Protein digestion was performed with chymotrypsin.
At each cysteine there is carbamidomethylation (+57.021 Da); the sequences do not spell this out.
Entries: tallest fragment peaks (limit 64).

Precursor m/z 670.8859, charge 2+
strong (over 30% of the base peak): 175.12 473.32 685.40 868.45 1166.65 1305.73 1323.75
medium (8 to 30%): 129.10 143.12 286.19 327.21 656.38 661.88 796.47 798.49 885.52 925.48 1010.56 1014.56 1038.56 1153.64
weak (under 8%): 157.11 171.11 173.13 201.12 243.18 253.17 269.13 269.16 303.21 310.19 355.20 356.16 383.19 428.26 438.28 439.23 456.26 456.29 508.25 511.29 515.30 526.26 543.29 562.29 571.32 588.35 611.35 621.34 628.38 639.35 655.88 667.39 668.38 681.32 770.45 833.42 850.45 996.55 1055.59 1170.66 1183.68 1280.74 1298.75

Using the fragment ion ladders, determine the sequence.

A neutral mass of 1339.757 Da follows from the precursor at m/z 670.8859 with charge 2+.

We read the y series from the C-terminus, starting from water plus a proton (19.018):
y1 175.12: +156.10 = R
y2 303.21: +128.09 = K
y4 473.32: +170.11 = a gap that could be A + V, or G + L/I
y5 588.35: +115.03 = D
y6 685.40: +97.05 = P
y7 798.49: +113.09 = L/I
y8 885.52: +87.03 = S
y9 1014.56: +129.04 = E
y10 1170.66: +156.10 = R
Subtract the last y ion from the whole peptide (MH+): 170.10 = a gap that could be A + V, or G + L/I

b series, read from the N-terminus, starting from a proton (1.007):
b2 171.11: +170.10 = a gap that could be A + V, or G + L/I
b3 327.21: +156.10 = R
b4 456.26: +129.05 = E
b5 543.29: +87.03 = S
b6 656.38: +113.09 = L/I
b8 868.45: +212.07 = a gap that could be D + P
b9 925.48: +57.03 = G
b10 1038.56: +113.08 = L/I
b11 1166.65: +128.09 = K
Spacing between the final b ion and MH+ minus water: 156.10 = R

Result: (170.10 Da)RESLPDGLKR, incomplete where a mass is shown. L = Leu or Ile.

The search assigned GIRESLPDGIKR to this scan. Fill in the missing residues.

170.10: GI, 170.106 by calculation
Its calculated mass is 1339.757 Da, and the precursor gives 1339.757.

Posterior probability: 99%
Fragment annotation:
175.12	y1 +R
303.21	y2 +K
473.32	y4 +GI
588.35	y5 +D
685.40	y6 +P
798.49	y7 +L
885.52	y8 +S
1014.56	y9 +E
1170.66	y10 +R
171.11	b2 +GI
327.21	b3 +R
456.26	b4 +E
543.29	b5 +S
656.38	b6 +L
868.45	b8 +PD
925.48	b9 +G
1038.56	b10 +I
1166.65	b11 +K
157.11	y1-H2O
286.19	y2-NH3
456.29	y4-NH3
571.32	y5-NH3
667.39	y6-H2O
668.38	y6-NH3
996.55	y9-H2O
1153.64	y10-NH3
310.19	b3-NH3
439.23	b4-NH3
526.26	b5-NH3
639.35	b6-NH3
850.45	b8-H2O
143.12	a2
428.26	a4
515.30	a5
628.38	a6
1010.56	a10
661.88	precursor-H2O^2+
173.13	int. SL-CO
201.12	int. SL
383.19	int. LPDG
511.29	int. PDGIK